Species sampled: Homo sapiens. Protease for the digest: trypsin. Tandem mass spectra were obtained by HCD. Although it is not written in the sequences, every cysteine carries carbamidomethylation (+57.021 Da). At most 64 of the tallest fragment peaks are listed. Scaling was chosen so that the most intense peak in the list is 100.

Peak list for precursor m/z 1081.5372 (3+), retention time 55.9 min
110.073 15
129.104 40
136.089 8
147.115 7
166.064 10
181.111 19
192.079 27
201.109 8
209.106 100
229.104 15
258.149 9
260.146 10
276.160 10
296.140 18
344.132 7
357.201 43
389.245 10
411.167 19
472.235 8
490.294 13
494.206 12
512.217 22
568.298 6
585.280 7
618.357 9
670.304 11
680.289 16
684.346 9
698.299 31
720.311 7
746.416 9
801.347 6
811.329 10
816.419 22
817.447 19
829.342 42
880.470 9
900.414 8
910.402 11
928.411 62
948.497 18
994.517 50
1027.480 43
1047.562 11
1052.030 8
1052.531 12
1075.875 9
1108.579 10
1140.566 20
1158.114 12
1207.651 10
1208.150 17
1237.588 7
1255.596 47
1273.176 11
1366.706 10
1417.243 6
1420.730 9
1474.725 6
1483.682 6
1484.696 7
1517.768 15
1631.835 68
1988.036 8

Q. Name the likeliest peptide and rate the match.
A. {"AHSDTWMVVLDPMKPGGPFEVMAQQTLEK": "99%"}

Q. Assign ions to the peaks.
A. 110.073: immonium H; 129.104: y1-H2O; 147.115: y1; 181.111: a2; 201.109: int. PM-CO; 209.106: b2; 229.104: int. PM; 258.149: y2-H2O; 260.146: int. MK; 276.160: y2; 296.140: b3; 344.132: int. DPM; 357.201: int. PMK; 389.245: y3; 411.167: b4; 490.294: y4; 494.206: b5-H2O; 512.217: b5; 568.298: int. PMKPGG; 618.357: y5; 670.304: a6; 680.289: b6-H2O; 698.299: b6; 746.416: y6; 801.347: a7; 811.329: b7-H2O; 816.419: y15^2; 817.447: y7; 829.342: b7; 880.470: y16^2; 900.414: a8; 910.402: b8-H2O; 928.411: b8; 948.497: y8; 994.517: y18^2; 1027.480: b9; 1047.562: y9; 1052.030: y19^2; 1052.531: y19^2 isotope; 1075.875: parent-NH3^3; 1108.579: y20^2; 1140.566: b10; 1158.114: y21^2; 1207.651: y22^2; 1208.150: y22^2 isotope; 1237.588: b11-H2O; 1255.596: b11; 1273.176: y23^2; 1420.730: y12; 1483.682: b13; 1484.696: b13 isotope; 1517.768: y27^2; 1631.835: y15; 1988.036: y18

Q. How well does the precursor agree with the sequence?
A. By calculation the m/z is 1081.5276, which means an error of +8.9 ppm.

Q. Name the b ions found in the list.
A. b2, b3, b4, b5, b6, b7, b8, b9, b10, b11 and b13.

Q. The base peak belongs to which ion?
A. The peak at m/z 209.106 belongs to b2, i.e. the first 2 residues (AH), charge 1+.

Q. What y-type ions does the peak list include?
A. y1, y2, y3, y4, y5, y6, y7, y8, y9, y12, y15, y16, y18, y19, y20, y21, y22, y23 and y27.